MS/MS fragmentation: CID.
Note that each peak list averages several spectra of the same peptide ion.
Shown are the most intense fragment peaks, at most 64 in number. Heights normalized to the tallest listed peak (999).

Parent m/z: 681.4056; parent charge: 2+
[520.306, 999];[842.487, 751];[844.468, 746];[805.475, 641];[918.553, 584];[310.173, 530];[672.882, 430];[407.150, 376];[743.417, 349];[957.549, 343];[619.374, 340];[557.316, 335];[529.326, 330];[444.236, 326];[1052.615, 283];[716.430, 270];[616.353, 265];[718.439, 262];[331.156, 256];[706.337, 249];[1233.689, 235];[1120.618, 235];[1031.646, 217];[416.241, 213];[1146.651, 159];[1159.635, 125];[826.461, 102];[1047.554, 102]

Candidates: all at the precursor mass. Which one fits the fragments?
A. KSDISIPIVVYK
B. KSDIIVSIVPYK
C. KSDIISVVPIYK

Answer: C

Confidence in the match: very strong, 99%
Fragment ions:
- 310.173: y2 +YK
- 520.306: y4 +PI
- 619.374: y5 +V
- 718.439: y6 +V
- 805.475: y7 +S
- 918.553: y8 +I
- 1031.646: y9 +I
- 1146.651: y10 +D
- 1233.689: y11 +S
- 331.156: b3 +KSD
- 444.236: b4 +I
- 557.316: b5 +I
- 743.417: b7 +SV
- 842.487: b8 +V
- 1052.615: b10 +PI
- 416.241: a4
- 529.326: a5
- 672.882: precursor-NH3++